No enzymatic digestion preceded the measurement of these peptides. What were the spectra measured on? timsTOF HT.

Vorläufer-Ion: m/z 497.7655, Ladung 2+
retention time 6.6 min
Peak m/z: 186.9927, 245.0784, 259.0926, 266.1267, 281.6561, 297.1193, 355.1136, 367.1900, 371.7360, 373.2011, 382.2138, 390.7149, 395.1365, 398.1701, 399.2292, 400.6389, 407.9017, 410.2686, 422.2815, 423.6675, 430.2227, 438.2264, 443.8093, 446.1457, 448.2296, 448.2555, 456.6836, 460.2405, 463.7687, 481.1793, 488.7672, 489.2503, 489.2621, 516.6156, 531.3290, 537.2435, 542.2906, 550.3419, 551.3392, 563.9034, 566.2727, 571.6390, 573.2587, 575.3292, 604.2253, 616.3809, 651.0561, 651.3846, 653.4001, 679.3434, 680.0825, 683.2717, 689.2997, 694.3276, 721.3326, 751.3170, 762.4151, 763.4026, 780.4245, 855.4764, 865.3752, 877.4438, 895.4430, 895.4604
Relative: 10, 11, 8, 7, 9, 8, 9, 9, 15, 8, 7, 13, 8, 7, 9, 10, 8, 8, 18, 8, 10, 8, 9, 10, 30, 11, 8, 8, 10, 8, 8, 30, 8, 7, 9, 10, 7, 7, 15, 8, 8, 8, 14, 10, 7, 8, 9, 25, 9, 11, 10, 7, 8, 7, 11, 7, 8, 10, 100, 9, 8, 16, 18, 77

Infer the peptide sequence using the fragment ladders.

Since the precursor at m/z 497.7655 has charge 2+, its neutral mass is 993.516 Da.

Beginning at water plus a proton (19.018), read the y ions from the C-terminus:
y(n) 422.2815: +403.2637 = an unresolved gap
y(n) 550.3419: +128.0604 = Q
y(n) 651.3846: +101.0427 = T
y(n) 780.4245: +129.0399 = E
y(n) 895.4604: +115.0359 = D
From the final y ion to the whole peptide (MH+): 99.06 = V

Together the steps give VDETQ{403.2637}, with each open stretch written as its mass.

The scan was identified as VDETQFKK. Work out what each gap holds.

Gap 403.2637 -> FKK (403.258)
Total: 993.513 Da calculated, 993.516 Da from the precursor.

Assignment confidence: very high
Explained peaks: 245.0784 (int. DE); 390.7149 (y6 2+); 422.2815 (y3); 448.2296 (y7 2+); 488.7672 (prec-H2O 2+); 489.2503 (prec-NH3 2+); 550.3419 (y4); 573.2587 (b5); 651.3846 (y5); 762.4151 (y6-H2O); 763.4026 (y6-NH3); 780.4245 (y6); 877.4438 (y7-H2O); 895.4604 (y7)